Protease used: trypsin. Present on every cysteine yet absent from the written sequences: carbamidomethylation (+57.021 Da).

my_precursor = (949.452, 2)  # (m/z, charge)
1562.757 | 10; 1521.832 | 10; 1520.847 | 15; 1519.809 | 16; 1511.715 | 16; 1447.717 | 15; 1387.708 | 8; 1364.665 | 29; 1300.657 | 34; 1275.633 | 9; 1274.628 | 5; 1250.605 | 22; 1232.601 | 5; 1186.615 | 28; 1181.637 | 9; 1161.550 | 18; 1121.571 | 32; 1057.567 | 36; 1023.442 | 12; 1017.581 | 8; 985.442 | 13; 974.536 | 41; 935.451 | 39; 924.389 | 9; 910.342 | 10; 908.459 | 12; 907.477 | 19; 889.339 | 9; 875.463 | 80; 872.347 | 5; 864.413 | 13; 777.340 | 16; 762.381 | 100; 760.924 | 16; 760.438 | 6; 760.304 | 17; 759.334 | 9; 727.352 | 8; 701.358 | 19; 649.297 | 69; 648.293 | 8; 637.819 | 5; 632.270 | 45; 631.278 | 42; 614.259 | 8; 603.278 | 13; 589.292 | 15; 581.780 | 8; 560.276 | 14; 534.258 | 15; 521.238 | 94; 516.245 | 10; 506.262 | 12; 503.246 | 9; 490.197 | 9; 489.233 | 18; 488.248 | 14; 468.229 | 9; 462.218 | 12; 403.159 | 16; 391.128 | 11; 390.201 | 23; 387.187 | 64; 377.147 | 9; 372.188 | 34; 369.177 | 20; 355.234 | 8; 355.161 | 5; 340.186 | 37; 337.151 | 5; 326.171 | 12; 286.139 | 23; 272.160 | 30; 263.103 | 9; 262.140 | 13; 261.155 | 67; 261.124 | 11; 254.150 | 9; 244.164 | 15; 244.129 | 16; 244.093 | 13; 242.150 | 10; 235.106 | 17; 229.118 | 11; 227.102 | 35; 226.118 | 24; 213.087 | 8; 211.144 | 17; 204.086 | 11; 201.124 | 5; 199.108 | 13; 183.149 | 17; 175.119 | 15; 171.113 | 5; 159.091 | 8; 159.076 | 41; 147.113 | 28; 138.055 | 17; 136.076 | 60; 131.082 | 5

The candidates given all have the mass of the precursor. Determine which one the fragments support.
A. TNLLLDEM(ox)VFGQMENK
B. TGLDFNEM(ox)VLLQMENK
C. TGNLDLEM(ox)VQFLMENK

Candidate B. Matched fragment ions of the b and y series: 5 for A, 19 for B and 5 for C.

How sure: confident
Identified fragments: 762.381 -> y6+, 521.238 -> y4+, 875.463 -> y7+, 649.297 -> y5+, 261.155 -> y2+, 387.187 -> b4+, 632.270 -> y5-NH3+, 631.278 -> b6-NH3+, 974.536 -> y8+, 159.076 -> b2+, 1057.567 -> y9-CH4SO+, 1300.657 -> y11-CH4SO+, 372.188 -> y3-H2O+, 1121.571 -> y9+, 272.160 -> b3+, 1364.665 -> y11+, 1186.615 -> y10-CH4SO+, 147.113 -> y1+, 286.139 -> int. GLD, 390.201 -> y3+, 1250.605 -> y10+, 369.177 -> b4-H2O+, 235.106 -> int. DF-CO, 777.340 -> b7+, 244.129 -> y2-NH3+, 1511.715 -> y12+, 1447.717 -> y12-CH4SO+, 244.164 -> a3+, 534.258 -> b5+, 244.093 -> int. NE, 506.262 -> a5+, 1023.442 -> b9+, 391.128 -> int. NEM(ox), 229.118 -> int. LD, 242.150 -> int. LQ, 1562.757 -> y13-CH4SO+, 516.245 -> b5-H2O+, 377.147 -> int. DFN, 254.150 -> b3-H2O+, 263.103 -> int. DF, 759.334 -> b7-H2O+, 490.197 -> int. NEM(ox)V, 355.234 -> int. LLQ, 648.293 -> b6+, 131.082 -> a2+, 171.113 -> int. GL, 201.124 -> int. LD-CO